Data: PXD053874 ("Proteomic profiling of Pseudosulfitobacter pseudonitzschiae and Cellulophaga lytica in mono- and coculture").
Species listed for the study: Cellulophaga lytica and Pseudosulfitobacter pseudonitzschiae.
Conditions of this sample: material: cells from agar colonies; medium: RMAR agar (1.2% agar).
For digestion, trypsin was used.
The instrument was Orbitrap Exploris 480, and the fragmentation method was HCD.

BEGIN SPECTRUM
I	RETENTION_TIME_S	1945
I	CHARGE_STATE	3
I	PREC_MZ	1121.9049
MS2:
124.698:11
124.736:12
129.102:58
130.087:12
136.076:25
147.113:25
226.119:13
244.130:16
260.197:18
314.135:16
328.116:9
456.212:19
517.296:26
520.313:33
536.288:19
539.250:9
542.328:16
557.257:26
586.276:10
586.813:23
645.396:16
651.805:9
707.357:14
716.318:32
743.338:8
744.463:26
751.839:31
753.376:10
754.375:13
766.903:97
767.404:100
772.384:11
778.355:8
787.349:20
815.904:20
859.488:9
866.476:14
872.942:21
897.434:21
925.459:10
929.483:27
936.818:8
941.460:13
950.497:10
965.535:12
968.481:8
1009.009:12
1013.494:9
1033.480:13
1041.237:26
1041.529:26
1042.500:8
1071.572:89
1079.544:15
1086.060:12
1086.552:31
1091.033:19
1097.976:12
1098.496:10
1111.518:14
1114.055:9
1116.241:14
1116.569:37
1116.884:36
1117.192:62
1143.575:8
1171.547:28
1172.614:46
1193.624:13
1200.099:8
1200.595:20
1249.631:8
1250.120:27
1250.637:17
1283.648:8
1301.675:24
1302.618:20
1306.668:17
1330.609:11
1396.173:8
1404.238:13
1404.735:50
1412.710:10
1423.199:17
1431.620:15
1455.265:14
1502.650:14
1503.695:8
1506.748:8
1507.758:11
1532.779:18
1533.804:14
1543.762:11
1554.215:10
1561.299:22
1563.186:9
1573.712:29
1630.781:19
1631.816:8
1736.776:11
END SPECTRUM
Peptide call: KDPDTPVIVNNPTDLPDPSSIDRVEEPYIK
Assignment confidence: 90%
Modifications: none | Molecular formula: C148H235N37O52 | Precursor mass error: +1.4 ppm | Matched intensity: 40% | Protein: Elongation factor 4 (lepA, F0RGU4) | Position in protein: 377-406
Peak labels: y13++ iso1 (767.404), y13++ (766.903), y1-H2O+ (129.102), precursor-NH3+++ iso1 (1116.569), y4+ (520.313), y16++ (929.483), b5+ (557.257), y8++ (517.296), y1+ (147.113), immonium Y (136.076), y15++ (872.942), y14-NH3++ (815.904), y21++ iso1 (1200.595), b4+ (456.212), y14-NH3+ (1630.781), y13+ (1532.779), y2+ (260.197), int PDT (314.135), b2+ (244.130), precursor-NH3+++ (1116.241), b8+ (866.476), b2-H2O+ (226.119), y25++ (1404.238), b11+ (1193.624), y1-NH3+ (130.087), y19++ (1086.060), b9+ (965.535), b28-H2O++ (1543.762), b14+ iso1 (1507.758), b7+ (753.376), b5-H2O+ (539.250), int DPD (328.116), y22++ (1249.631), b14+ (1506.748), y21++ (1200.099)
Further peaks fit a co-eluting peptide: KLGYNMSFTEMEAAYSNQETPDDVKEQLK, 3+, precursor 1122.86. Ions: y5+ (645.396), b6+ (707.357), y6+ (744.463), y7+ (859.488), b8+ (941.460), b9+ (1042.500), y9+ (1071.572), b10+ (1171.547), y10+ (1172.614), b14+ (1573.712), b15+ (1736.776)